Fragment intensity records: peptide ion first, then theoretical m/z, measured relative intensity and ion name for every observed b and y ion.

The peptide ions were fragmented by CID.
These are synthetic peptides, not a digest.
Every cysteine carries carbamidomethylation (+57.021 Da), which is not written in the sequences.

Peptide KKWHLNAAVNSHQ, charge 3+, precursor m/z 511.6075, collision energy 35
147.076 5 y_1
186.087 2 y_3++
222.142 2 b_3++
257.197 4 b_2
284.135 5 y_2
292.643 4 y_5++
328.162 2 y_6++
347.213 14 b_5++
363.680 4 y_7++
371.167 6 y_3
404.235 10 b_6++
420.702 4 y_8++
439.753 19 b_7++
443.277 4 b_3
475.272 46 b_8++
477.244 11 y_9++
485.210 34 y_4
524.806 7 b_9++
545.773 5 y_10++
580.335 12 b_4
581.828 15 b_10++
584.279 32 y_5
625.344 16 b_11++
638.813 30 y_11++
655.316 21 y_6
693.419 44 b_5
693.873 100 b_12++
702.860 78 y_12++
726.353 13 y_7
807.462 2 b_6
840.396 14 y_8
878.500 1 b_7
949.537 1 b_8
953.480 2 y_9

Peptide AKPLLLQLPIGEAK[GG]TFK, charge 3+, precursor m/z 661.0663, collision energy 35
200.139 7 b_2
262.184 2 b_5++
294.181 8 y_2
297.192 2 b_3
354.706 6 y_5++
382.755 5 b_7++
395.229 6 y_3
410.276 5 b_4
419.227 4 y_6++
439.297 5 b_8++
447.738 5 y_7++
487.823 10 b_9++
504.280 2 y_8++
523.360 11 b_5
544.366 10 b_10++
552.806 51 y_9++
609.348 12 y_10++
636.444 21 b_6
637.367 14 y_4
673.377 9 y_11++
708.404 11 y_5
729.919 21 y_12++
764.503 14 b_7
786.461 12 y_13++
793.985 8 b_14++
837.446 10 y_6
843.003 6 y_14++
844.509 10 b_15++
877.587 30 b_8
891.530 100 y_15++
894.468 32 y_7
918.043 15 b_16++
974.640 1 b_9
1007.552 5 y_8
1087.724 4 b_10
1104.605 31 y_9
1217.689 2 y_10
1345.747 1 y_11

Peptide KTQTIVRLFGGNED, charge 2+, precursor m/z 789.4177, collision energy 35
230.150 3 b_2
263.087 2 y_2
358.208 12 b_3
377.130 3 y_3
434.152 2 y_4
459.256 3 b_4
470.801 4 b_8++
491.173 13 y_5
503.751 2 y_9++
544.335 10 b_9++
560.293 2 y_10++
572.340 23 b_5
601.356 9 b_11++
610.817 2 y_11++
638.242 23 y_6
658.378 22 b_12++
671.409 16 b_6
674.846 6 y_12++
722.899 100 b_13++
725.370 9 y_13++
751.326 13 y_7
827.510 19 b_7
907.427 47 y_8
940.594 34 b_8
1006.495 71 y_9
1087.662 66 b_9
1119.579 23 y_10
1144.684 13 b_10
1201.705 6 b_11
1220.627 33 y_11
1315.748 2 b_12
1348.686 20 y_12
1449.733 36 y_13

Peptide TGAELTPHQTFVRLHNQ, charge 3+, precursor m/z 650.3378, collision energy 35
230.114 5 b_3
261.119 2 y_2
359.156 11 b_4
383.720 2 y_6++
398.178 3 y_3
472.240 10 b_5
507.778 3 y_8++
511.262 2 y_4
518.757 1 b_10++
571.807 4 y_9++
573.288 39 b_6
592.291 14 b_11++
640.336 31 y_10++
641.825 22 b_12++
667.363 4 y_5
688.863 100 y_11++
719.875 2 b_13++
739.387 84 y_12++
766.432 5 y_6
776.418 4 b_14++
795.929 89 y_13++
844.947 18 b_15++
860.450 61 y_14++
895.968 37 y_15++
901.968 15 b_16++
913.500 3 y_7
924.479 16 y_16++
1014.548 4 y_8
1142.607 5 y_9